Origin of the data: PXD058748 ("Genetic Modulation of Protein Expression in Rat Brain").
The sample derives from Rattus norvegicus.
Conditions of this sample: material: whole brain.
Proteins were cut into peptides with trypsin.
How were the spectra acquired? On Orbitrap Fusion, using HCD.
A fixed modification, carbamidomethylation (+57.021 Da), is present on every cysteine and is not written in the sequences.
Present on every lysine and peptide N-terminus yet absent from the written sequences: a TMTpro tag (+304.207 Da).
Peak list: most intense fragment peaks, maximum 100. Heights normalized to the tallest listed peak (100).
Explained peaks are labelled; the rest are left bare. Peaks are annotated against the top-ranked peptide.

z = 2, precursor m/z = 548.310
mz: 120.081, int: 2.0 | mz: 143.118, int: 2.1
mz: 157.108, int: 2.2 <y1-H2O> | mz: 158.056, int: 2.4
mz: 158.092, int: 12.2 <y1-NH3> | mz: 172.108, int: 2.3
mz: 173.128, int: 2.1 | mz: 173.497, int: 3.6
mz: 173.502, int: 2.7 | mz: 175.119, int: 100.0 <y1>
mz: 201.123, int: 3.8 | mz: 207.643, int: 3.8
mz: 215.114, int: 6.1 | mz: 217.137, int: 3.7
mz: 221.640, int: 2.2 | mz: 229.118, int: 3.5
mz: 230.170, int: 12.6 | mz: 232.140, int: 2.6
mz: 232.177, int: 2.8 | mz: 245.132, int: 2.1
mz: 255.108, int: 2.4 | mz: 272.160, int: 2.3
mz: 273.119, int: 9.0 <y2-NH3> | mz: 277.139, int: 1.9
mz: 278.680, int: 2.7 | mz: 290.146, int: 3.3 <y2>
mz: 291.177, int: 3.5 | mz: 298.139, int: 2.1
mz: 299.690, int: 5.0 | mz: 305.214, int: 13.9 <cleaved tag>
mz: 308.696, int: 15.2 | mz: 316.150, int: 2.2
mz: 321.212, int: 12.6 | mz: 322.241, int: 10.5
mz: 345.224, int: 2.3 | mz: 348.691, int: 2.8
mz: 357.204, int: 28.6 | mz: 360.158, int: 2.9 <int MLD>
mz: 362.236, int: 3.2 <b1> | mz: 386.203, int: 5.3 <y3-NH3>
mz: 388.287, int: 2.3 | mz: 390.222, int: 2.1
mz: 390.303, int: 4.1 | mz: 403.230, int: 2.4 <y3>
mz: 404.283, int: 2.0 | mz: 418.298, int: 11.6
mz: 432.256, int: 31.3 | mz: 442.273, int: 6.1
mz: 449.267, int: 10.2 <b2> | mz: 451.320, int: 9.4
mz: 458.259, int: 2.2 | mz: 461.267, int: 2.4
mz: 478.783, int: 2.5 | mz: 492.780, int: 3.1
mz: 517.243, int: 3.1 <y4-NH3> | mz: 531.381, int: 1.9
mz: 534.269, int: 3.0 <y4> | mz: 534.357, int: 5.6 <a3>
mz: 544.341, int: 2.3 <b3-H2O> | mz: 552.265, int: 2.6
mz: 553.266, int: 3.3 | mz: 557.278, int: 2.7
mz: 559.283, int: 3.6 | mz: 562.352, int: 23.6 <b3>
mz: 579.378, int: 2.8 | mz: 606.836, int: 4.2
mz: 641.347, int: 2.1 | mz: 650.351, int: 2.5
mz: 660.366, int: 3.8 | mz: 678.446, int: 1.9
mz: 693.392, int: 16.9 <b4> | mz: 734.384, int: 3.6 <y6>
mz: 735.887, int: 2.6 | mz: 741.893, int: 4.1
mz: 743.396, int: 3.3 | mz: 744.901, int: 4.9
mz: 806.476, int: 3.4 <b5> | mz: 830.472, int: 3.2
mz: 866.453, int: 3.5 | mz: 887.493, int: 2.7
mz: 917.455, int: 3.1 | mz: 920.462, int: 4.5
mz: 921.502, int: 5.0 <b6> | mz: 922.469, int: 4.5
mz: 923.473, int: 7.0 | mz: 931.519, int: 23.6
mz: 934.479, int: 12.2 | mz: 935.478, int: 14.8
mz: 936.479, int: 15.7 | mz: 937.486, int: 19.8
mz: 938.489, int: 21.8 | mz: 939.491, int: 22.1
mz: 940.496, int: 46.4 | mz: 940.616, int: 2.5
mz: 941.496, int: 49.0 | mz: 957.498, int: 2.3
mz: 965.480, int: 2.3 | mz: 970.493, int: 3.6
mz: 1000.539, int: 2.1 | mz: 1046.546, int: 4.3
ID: GSIMLDR (99%)
Matched intensity: 30%
Cleavages seen: 6 of 6
Neutral mass: 1094.605 Da